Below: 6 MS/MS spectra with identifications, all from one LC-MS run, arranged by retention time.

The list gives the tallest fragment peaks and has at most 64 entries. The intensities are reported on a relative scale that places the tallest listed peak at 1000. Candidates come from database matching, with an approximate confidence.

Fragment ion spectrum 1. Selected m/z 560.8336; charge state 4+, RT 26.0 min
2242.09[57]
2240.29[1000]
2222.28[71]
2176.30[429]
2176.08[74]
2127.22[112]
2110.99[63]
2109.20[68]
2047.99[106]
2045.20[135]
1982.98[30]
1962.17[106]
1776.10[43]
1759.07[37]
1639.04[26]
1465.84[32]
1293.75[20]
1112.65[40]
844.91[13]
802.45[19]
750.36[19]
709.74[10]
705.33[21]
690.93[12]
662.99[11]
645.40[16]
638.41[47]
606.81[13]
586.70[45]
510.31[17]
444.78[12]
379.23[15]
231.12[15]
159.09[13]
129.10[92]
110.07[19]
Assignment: ARGPKKHLKRVAAPKHWM[+15.9949]L, 90%
Modified residues: oxidation on M18
Bonds covered: 8 of 18
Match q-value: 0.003
Residues the ladder does not order: A1-K5, K9-K15
Assigned peaks:
2242.09[57] unassigned
2240.29[1000] precursor
2222.28[71] unassigned
2176.30[429] unassigned
2176.08[74] unassigned
2127.22[112] unassigned
2110.99[63] unassigned
2109.20[68] b18
2047.99[106] unassigned
2045.20[135] b18-CH4SO
1982.98[30] unassigned
1962.17[106] b17
1776.10[43] b16
1759.07[37] b16-NH3
1639.04[26] b15
1465.84[32] y12
1293.75[20] unassigned
1112.65[40] unassigned
844.91[13] unassigned
802.45[19] unassigned
750.36[19] unassigned
709.74[10] unassigned
705.33[21] unassigned
690.93[12] unassigned
662.99[11] unassigned
645.40[16] unassigned
638.41[47] b6
606.81[13] unassigned
586.70[45] unassigned
510.31[17] b5
444.78[12] b8(2+)
379.23[15] b7-H2O(2+)
231.12[15] unassigned
159.09[13] imm(W)
129.10[92] unassigned
110.07[19] imm(H)

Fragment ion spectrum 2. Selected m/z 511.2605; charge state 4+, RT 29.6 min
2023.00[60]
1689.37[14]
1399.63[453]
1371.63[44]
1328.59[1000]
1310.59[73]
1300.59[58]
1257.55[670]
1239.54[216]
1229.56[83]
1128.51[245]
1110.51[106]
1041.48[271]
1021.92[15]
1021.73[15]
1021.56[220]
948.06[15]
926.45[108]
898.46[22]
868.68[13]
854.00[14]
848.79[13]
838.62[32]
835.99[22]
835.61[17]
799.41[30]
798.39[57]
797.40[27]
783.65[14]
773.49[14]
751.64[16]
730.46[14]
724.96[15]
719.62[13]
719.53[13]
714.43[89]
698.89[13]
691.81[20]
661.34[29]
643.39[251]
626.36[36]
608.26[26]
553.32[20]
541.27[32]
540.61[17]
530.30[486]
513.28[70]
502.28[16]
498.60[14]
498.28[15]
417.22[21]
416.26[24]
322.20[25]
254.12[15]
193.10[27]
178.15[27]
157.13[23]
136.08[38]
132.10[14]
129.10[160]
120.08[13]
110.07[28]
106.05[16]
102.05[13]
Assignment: VRQNYHQDSEAAINRQI, 98%
Modified residues: none
Bonds covered: 12 of 16
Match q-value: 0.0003
Residues the ladder does not order: V1-N4, R15-Q16
Assigned peaks:
2023.00[60] unassigned
1689.37[14] unassigned
1399.63[453] b12
1371.63[44] a12
1328.59[1000] b11
1310.59[73] b11-H2O
1300.59[58] a11
1257.55[670] b10
1239.54[216] b10-H2O
1229.56[83] a10
1128.51[245] b9
1110.51[106] b9-H2O
1041.48[271] b8
1021.92[15] unassigned
1021.73[15] unassigned
1021.56[220] unassigned
948.06[15] unassigned
926.45[108] b7
898.46[22] a7
868.68[13] unassigned
854.00[14] unassigned
848.79[13] unassigned
838.62[32] unassigned
835.99[22] unassigned
835.61[17] unassigned
799.41[30] unassigned
798.39[57] b6
797.40[27] unassigned
783.65[14] unassigned
773.49[14] unassigned
751.64[16] unassigned
730.46[14] unassigned
724.96[15] unassigned
719.62[13] unassigned
719.53[13] unassigned
714.43[89] y6
698.89[13] unassigned
691.81[20] b12-NH3(2+)
661.34[29] b5
643.39[251] y5
626.36[36] y5-NH3
608.26[26] unassigned
553.32[20] unassigned
541.27[32] unassigned
540.61[17] unassigned
530.30[486] y4
513.28[70] y4-NH3
502.28[16] unassigned
498.60[14] unassigned
498.28[15] b4
417.22[21] unassigned
416.26[24] y3
322.20[25] y5(2+)
254.12[15] unassigned
193.10[27] unassigned
178.15[27] unassigned
157.13[23] unassigned
136.08[38] imm(Y)
132.10[14] y1
129.10[160] unassigned
120.08[13] b2-NH3(2+)
110.07[28] imm(H)
106.05[16] unassigned
102.05[13] imm(E)

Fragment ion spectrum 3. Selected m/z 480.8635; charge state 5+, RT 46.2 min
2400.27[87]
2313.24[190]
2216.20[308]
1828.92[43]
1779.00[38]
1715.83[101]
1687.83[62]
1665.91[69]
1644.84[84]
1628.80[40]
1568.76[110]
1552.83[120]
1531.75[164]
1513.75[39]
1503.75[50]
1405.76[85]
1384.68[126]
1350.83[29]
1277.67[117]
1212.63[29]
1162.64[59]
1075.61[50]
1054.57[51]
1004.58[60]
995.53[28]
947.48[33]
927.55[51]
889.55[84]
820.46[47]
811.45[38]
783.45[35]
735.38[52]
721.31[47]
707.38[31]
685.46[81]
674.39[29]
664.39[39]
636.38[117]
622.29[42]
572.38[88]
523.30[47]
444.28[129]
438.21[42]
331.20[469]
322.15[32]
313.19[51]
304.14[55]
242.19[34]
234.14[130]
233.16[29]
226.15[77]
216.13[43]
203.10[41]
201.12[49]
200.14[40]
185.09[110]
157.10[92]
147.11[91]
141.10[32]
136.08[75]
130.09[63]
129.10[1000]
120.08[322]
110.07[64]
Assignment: SPHGKDLLFKDSADGFLKIPSK, 99%
Modified residues: none
Bonds covered: 19 of 21
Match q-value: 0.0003
Organism: Bos taurus
Residues the ladder does not order: G4-D6
Assigned peaks:
2400.27[87] unassigned
2313.24[190] y21
2216.20[308] y20
1828.92[43] b17
1779.00[38] y16
1715.83[101] b16
1687.83[62] a16
1665.91[69] y15
1644.84[84] unassigned
1628.80[40] unassigned
1568.76[110] b15
1552.83[120] y14
1531.75[164] unassigned
1513.75[39] unassigned
1503.75[50] unassigned
1405.76[85] y13
1384.68[126] unassigned
1350.83[29] unassigned
1277.67[117] y12
1212.63[29] unassigned
1162.64[59] y11
1075.61[50] y10
1054.57[51] unassigned
1004.58[60] y9
995.53[28] b9
947.48[33] unassigned
927.55[51] unassigned
889.55[84] y8
820.46[47] unassigned
811.45[38] unassigned
783.45[35] unassigned
735.38[52] b7
721.31[47] unassigned
707.38[31] a7
685.46[81] y6
674.39[29] unassigned
664.39[39] unassigned
636.38[117] unassigned
622.29[42] b6
572.38[88] y5
523.30[47] unassigned
444.28[129] y4
438.21[42] internal HGKD
331.20[469] y3
322.15[32] b3
313.19[51] y3-H2O
304.14[55] b3-H2O
242.19[34] internal LK
234.14[130] y2
233.16[29] unassigned
226.15[77] unassigned
216.13[43] y2-H2O
203.10[41] unassigned
201.12[49] unassigned
200.14[40] unassigned
185.09[110] b2
157.10[92] a2
147.11[91] y1
141.10[32] unassigned
136.08[75] unassigned
130.09[63] y1-NH3
129.10[1000] y1-H2O
120.08[322] imm(F)
110.07[64] imm(H)

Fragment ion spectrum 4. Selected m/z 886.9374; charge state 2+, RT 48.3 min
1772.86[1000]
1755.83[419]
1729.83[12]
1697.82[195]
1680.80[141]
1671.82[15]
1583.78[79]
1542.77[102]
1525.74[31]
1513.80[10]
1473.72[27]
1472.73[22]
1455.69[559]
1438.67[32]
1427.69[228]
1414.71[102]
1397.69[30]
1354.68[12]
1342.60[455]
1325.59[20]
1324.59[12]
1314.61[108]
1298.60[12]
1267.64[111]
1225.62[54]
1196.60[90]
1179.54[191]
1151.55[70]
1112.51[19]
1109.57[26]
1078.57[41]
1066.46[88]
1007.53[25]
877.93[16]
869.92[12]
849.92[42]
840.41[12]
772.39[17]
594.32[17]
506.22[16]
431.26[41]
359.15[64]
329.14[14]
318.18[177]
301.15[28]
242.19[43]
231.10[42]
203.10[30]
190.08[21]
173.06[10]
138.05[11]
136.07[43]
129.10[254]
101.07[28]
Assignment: TEQFASMRDLYIKNG, 99%
Modified residues: none
Bonds covered: 12 of 14
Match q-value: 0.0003
Residues the ladder does not order: M7-D9
Assigned peaks:
1772.86[1000] precursor
1755.83[419] unassigned
1729.83[12] unassigned
1697.82[195] b14
1680.80[141] b14-NH3
1671.82[15] y14
1583.78[79] b13
1542.77[102] y13
1525.74[31] y13-NH3
1513.80[10] unassigned
1473.72[27] unassigned
1472.73[22] unassigned
1455.69[559] b12
1438.67[32] b12-NH3
1427.69[228] a12
1414.71[102] y12
1397.69[30] y12-NH3
1354.68[12] unassigned
1342.60[455] b11
1325.59[20] b11-NH3
1324.59[12] b11-H2O
1314.61[108] a11
1298.60[12] unassigned
1267.64[111] y11
1225.62[54] unassigned
1196.60[90] y10
1179.54[191] b10
1151.55[70] a10
1112.51[19] unassigned
1109.57[26] y9
1078.57[41] unassigned
1066.46[88] b9
1007.53[25] unassigned
877.93[16] precursor-H2O(2+)
869.92[12] unassigned
849.92[42] unassigned
840.41[12] b14-H2O(2+)
772.39[17] unassigned
594.32[17] y5
506.22[16] b4
431.26[41] y4
359.15[64] b3
329.14[14] unassigned
318.18[177] y3
301.15[28] y3-NH3
242.19[43] internal IK
231.10[42] b2
203.10[30] a2
190.08[21] y2
173.06[10] y2-NH3
138.05[11] unassigned
136.07[43] imm(Y)
129.10[254] unassigned
101.07[28] imm(Q)

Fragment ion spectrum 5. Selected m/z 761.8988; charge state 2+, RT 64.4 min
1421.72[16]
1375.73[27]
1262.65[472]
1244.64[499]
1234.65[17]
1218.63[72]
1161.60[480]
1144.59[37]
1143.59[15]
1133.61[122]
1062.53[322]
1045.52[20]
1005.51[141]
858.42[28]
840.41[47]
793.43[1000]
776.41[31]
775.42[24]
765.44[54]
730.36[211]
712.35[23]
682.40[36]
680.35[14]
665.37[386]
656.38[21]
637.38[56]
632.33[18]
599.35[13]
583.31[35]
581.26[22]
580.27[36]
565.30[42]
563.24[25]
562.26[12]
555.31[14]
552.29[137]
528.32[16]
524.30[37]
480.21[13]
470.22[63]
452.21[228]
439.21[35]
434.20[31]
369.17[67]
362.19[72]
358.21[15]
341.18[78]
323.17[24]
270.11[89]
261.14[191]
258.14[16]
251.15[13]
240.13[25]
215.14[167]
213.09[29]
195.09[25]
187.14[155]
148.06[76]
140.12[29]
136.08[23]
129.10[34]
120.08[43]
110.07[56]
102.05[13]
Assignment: HGPFLIQPDGVTLE, 99%
Modified residues: none
Bonds covered: 10 of 13
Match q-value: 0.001
Residues the ladder does not order: H1-G2, P3-F4, P8-D9
Assigned peaks:
1421.72[16] unassigned
1375.73[27] b13
1262.65[472] b12
1244.64[499] b12-H2O
1234.65[17] a12
1218.63[72] unassigned
1161.60[480] b11
1144.59[37] unassigned
1143.59[15] b11-H2O
1133.61[122] a11
1062.53[322] b10
1045.52[20] b10-NH3
1005.51[141] b9
858.42[28] y8
840.41[47] y8-H2O
793.43[1000] b7
776.41[31] b7-NH3
775.42[24] b7-H2O
765.44[54] a7
730.36[211] y7
712.35[23] y7-H2O
682.40[36] unassigned
680.35[14] unassigned
665.37[386] b6
656.38[21] unassigned
637.38[56] a6
632.33[18] unassigned
599.35[13] internal PFLIQ
583.31[35] internal PDGVTL
581.26[22] unassigned
580.27[36] unassigned
565.30[42] unassigned
563.24[25] unassigned
562.26[12] unassigned
555.31[14] unassigned
552.29[137] b5
528.32[16] unassigned
524.30[37] a5
480.21[13] unassigned
470.22[63] internal PDGVT
452.21[228] unassigned
439.21[35] b4
434.20[31] unassigned
369.17[67] internal PDGV
362.19[72] y3
358.21[15] internal PFL
341.18[78] unassigned
323.17[24] unassigned
270.11[89] internal PDG
261.14[191] y2
258.14[16] internal GVT
251.15[13] unassigned
240.13[25] internal GVT-H2O
215.14[167] internal TL
213.09[29] internal PD
195.09[25] b2
187.14[155] internal TL-CO
148.06[76] y1
140.12[29] unassigned
136.08[23] unassigned
129.10[34] unassigned
120.08[43] imm(F)
110.07[56] imm(H)
102.05[13] imm(E)

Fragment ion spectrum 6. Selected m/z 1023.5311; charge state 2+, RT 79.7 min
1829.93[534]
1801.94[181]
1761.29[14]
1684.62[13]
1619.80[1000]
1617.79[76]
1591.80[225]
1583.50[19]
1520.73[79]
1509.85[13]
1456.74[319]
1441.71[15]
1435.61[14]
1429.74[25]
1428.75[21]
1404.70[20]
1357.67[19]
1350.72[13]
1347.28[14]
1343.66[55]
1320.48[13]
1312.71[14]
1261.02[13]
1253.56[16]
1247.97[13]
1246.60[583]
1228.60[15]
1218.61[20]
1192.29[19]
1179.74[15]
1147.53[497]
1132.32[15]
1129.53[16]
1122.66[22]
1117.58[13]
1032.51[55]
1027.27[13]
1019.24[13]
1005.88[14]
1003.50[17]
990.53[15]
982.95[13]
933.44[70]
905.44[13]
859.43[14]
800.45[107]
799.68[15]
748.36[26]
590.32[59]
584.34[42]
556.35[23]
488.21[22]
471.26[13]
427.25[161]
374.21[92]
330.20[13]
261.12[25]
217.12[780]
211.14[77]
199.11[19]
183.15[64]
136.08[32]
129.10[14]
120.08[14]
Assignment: TRDDFLGQVDVPLYPLPT, 99%
Modified residues: none
Bonds covered: 11 of 17
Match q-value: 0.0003
Organism: Bos taurus
Residues the ladder does not order: T1-D4, F5-L6, G7-Q8, P17-T18
Assigned peaks:
1829.93[534] b16
1801.94[181] a16
1761.29[14] unassigned
1684.62[13] unassigned
1619.80[1000] b14
1617.79[76] unassigned
1591.80[225] a14
1583.50[19] unassigned
1520.73[79] unassigned
1509.85[13] unassigned
1456.74[319] b13
1441.71[15] unassigned
1435.61[14] unassigned
1429.74[25] a13 isotope
1428.75[21] a13
1404.70[20] unassigned
1357.67[19] unassigned
1350.72[13] unassigned
1347.28[14] unassigned
1343.66[55] b12
1320.48[13] unassigned
1312.71[14] unassigned
1261.02[13] unassigned
1253.56[16] unassigned
1247.97[13] unassigned
1246.60[583] b11
1228.60[15] b11-H2O
1218.61[20] a11
1192.29[19] unassigned
1179.74[15] unassigned
1147.53[497] b10
1132.32[15] unassigned
1129.53[16] b10-H2O
1122.66[22] unassigned
1117.58[13] unassigned
1032.51[55] b9
1027.27[13] unassigned
1019.24[13] unassigned
1005.88[14] unassigned
1003.50[17] unassigned
990.53[15] unassigned
982.95[13] unassigned
933.44[70] b8
905.44[13] a8
859.43[14] unassigned
800.45[107] y7
799.68[15] unassigned
748.36[26] b6
590.32[59] y5
584.34[42] internal PLYPL
556.35[23] unassigned
488.21[22] b4
471.26[13] internal PLYP
427.25[161] y4
374.21[92] internal PLY
330.20[13] y3
261.12[25] internal YP
217.12[780] y2
211.14[77] internal PL
199.11[19] y2-H2O
183.15[64] internal PL-CO
136.08[32] imm(Y)
129.10[14] unassigned
120.08[14] imm(F)

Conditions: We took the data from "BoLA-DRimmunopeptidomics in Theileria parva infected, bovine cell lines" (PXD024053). Species sampled: Bos taurus. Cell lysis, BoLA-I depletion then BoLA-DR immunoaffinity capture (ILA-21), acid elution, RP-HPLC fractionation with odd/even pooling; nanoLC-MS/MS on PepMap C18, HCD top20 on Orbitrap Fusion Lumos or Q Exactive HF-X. Protease digestion: not performed.